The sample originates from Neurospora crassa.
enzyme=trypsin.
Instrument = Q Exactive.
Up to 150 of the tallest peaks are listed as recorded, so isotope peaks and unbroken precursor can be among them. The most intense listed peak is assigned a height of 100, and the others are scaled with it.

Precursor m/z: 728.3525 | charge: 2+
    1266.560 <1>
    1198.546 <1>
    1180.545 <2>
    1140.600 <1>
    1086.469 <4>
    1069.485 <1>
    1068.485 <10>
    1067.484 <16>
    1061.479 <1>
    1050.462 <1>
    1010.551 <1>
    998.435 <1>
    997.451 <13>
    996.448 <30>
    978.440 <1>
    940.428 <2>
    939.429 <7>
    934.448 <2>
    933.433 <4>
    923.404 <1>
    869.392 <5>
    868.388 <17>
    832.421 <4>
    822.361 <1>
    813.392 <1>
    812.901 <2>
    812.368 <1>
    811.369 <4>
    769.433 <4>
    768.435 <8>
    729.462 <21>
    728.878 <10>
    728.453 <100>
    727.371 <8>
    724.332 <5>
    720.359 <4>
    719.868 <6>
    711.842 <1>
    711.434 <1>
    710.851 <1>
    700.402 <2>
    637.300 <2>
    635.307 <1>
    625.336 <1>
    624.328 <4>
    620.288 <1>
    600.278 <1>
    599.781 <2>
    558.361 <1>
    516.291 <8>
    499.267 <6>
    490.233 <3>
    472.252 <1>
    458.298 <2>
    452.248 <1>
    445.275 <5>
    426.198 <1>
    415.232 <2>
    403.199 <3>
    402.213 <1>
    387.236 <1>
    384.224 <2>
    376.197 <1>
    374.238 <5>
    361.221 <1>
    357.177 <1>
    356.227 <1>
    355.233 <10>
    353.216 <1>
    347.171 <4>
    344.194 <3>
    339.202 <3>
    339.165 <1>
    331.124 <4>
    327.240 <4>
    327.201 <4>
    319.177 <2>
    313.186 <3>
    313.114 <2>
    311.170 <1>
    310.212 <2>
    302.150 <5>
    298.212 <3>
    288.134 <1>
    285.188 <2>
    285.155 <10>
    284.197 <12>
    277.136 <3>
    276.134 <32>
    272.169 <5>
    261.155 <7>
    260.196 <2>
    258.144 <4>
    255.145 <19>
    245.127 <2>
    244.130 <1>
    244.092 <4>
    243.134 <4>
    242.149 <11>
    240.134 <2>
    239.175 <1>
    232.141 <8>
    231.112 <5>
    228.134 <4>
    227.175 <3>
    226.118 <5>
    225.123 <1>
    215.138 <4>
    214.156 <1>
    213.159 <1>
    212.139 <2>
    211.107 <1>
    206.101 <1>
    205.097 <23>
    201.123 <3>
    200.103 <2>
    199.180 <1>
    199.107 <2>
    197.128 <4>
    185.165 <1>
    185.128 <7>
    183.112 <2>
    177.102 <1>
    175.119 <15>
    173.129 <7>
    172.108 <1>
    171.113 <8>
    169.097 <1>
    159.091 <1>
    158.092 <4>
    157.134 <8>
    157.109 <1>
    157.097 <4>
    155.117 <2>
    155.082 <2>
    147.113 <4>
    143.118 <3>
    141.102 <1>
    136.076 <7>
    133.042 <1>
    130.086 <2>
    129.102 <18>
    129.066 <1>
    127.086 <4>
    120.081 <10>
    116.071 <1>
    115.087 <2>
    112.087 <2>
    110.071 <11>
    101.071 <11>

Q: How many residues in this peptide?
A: It contains 15 residues.

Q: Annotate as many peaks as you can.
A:
- y(1) +R, 175.119
- y(3) +NN, 403.199
- y(4) +S, 490.233
- y(5) +F, 637.300
- y(6) +S, 724.332
- y(7) +S, 811.369
- y(8) +G, 868.388
- y(9) +A, 939.429
- y(10) +G, 996.448
- y(11) +A, 1067.484
- b(2) +FG, 205.097
- b(3) +A, 276.134
- y(1)-H2O, 157.109
- y(1)-NH3, 158.092
- y(10)-H2O, 978.440
- y(11)-NH3, 1050.462
- b(6)-H2O, 499.267
- a(2), 177.102
- int(AGA), 200.103
- int(GAL), 242.149
- int(GALA), 313.186
- imm R-NH3, 112.087
- imm F, 120.081
- b(2) isotope, 206.101
- b(3) isotope, 277.136
- y(7) isotope, 812.368
- y(8) isotope, 869.392
- y(9) isotope, 940.428
- y(10) isotope, 997.451
- y(11) isotope, 1068.485
- y(11) 2nd isotope, 1069.485

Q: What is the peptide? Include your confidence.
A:
  FGALAGAGSSFSNNR (99%)

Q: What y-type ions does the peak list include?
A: y1, y3, y4, y5, y6, y7, y8, y9, y10 and y11.

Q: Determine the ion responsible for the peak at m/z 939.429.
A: m/z 939.429 is y(9): the last 9 residues (AGSSFSNNR), charge 1+.